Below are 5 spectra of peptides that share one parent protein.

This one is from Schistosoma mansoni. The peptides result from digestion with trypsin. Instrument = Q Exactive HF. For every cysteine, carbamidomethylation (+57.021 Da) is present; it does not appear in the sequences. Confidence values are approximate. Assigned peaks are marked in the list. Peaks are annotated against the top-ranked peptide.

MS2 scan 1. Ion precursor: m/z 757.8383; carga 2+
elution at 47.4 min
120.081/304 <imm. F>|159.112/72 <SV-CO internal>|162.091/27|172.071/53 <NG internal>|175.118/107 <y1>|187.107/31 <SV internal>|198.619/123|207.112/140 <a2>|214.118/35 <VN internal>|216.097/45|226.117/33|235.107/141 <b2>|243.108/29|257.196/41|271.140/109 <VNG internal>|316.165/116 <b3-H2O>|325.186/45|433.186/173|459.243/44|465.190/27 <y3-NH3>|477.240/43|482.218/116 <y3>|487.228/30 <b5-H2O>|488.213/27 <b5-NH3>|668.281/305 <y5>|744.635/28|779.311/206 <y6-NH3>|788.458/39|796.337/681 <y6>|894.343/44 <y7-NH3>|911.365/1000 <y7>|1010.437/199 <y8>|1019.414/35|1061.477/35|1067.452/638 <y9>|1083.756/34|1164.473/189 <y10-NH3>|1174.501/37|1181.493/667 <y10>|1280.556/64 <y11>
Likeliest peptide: FSVNGVDQGECFR
Reliability: 0.99
Also possible: none found

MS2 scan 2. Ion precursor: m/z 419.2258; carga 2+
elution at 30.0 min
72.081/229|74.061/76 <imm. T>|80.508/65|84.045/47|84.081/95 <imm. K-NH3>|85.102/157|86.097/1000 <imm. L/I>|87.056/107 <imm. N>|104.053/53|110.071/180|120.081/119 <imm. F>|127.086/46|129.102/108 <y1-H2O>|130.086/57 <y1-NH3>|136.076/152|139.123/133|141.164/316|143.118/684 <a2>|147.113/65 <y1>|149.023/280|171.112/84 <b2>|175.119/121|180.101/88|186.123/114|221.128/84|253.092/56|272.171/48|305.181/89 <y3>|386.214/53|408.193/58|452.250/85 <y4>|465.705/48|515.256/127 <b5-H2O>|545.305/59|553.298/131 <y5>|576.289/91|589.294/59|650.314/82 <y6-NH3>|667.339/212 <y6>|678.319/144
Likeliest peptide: GLNTFGTK
Reliability: 0.99
Also possible: none found

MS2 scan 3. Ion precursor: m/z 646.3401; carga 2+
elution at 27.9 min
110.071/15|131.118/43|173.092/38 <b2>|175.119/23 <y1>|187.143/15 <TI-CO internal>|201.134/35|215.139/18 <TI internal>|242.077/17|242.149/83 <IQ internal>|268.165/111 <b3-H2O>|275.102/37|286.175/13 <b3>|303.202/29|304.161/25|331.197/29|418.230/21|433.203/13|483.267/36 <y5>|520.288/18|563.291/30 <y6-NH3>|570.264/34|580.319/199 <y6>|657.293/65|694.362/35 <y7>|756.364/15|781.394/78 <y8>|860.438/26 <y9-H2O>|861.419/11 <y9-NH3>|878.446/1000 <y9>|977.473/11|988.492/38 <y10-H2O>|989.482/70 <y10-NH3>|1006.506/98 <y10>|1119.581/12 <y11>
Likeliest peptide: ATIQPSNPPGGPR
Reliability: 0.99
Also possible: none found

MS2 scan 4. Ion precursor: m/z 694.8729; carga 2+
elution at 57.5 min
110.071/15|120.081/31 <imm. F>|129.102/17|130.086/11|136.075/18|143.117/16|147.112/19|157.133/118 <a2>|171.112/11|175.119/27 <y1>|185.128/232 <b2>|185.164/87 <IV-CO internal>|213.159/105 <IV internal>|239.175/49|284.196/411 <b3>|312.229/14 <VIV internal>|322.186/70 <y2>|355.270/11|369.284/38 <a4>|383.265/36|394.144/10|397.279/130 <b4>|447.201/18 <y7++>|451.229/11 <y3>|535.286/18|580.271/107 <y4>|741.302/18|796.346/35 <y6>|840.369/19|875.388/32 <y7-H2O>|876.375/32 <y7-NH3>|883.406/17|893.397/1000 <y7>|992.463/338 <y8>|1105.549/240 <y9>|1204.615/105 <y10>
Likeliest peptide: AIVIVPTDEEFR
Reliability: 0.99
Also possible: none found

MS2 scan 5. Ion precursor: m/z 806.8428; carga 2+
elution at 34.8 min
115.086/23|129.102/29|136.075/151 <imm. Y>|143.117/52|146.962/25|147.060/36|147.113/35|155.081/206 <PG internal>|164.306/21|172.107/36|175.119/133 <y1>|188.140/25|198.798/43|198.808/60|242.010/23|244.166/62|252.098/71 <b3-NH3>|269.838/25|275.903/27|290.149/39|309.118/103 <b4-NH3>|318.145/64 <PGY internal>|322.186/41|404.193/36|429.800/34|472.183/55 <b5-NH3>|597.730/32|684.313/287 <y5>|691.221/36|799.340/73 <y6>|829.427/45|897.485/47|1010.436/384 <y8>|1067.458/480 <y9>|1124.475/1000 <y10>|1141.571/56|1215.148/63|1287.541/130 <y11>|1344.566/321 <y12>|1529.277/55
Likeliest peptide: GNPGYGGPNDTMYNR
Reliability: 0.95
Also possible: GPNGYGGPNDTMYNR - 0.05
The peaks leave doubt about the order of one residue pair.

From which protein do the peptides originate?
Uncharacterized protein (A0A5K4FCX7).

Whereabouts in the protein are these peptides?
GLNTFGTK (23-30), FSVNGVDQGECFR (301-313), AIVIVPTDEEFR (492-503), GNPGYGGPNDTMYNR (733-747), ATIQPSNPPGGPR (1085-1097).

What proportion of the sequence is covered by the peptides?
4%, that is 61 of 1369 residues.